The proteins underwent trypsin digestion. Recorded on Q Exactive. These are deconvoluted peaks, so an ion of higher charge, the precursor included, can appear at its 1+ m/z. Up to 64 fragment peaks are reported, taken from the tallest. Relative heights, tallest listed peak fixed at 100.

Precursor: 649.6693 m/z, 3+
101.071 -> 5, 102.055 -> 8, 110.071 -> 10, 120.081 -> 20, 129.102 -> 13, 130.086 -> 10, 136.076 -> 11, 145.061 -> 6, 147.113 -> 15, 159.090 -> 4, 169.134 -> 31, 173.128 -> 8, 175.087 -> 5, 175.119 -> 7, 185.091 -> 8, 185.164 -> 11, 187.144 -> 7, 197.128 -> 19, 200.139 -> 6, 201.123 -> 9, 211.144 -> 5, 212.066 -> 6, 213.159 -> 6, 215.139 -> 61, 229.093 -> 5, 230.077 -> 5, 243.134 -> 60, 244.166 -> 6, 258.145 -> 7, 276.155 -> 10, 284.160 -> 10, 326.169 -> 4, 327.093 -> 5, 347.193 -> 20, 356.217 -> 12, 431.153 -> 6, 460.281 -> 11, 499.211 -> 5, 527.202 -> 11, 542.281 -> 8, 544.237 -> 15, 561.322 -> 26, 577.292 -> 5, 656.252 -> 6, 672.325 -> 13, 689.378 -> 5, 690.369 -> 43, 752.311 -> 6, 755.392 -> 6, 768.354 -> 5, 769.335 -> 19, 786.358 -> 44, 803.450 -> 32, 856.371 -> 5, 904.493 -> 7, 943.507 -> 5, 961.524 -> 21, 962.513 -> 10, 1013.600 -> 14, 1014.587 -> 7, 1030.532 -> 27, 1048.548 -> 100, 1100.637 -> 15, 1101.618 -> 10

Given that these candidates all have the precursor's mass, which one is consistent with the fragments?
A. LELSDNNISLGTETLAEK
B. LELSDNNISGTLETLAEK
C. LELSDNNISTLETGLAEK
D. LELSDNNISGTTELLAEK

B fits best. b and y ions matched to peaks: 12 for A, 14 for B, 10 for C and 12 for D.

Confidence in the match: high
Identified fragments: 102.06 is immonium E, 129.10 is y1-H2O+, 130.09 is y1-NH3+, 145.06 is SG internal, 147.11 is y1+, 173.13 is LS-CO internal, 201.12 is LS internal, 215.14 is a2+, 229.09 is NN internal, 230.08 is DN internal, 243.13 is b2+, 258.15 is y2-H2O+, 276.16 is y2+, 347.19 is y3+, 356.22 is b3+, 431.15 is SDNN internal, 460.28 is y4+, 561.32 is y5+, 672.33 is b6+, 690.37 is y6+, 768.35 is b7-H2O+, 769.34 is b7-NH3+, 786.36 is b7+, 803.45 is y7+, 904.49 is y8+, 943.51 is y9-H2O+, 961.52 is y9+, 1030.53 is y10-H2O+, 1048.55 is y10+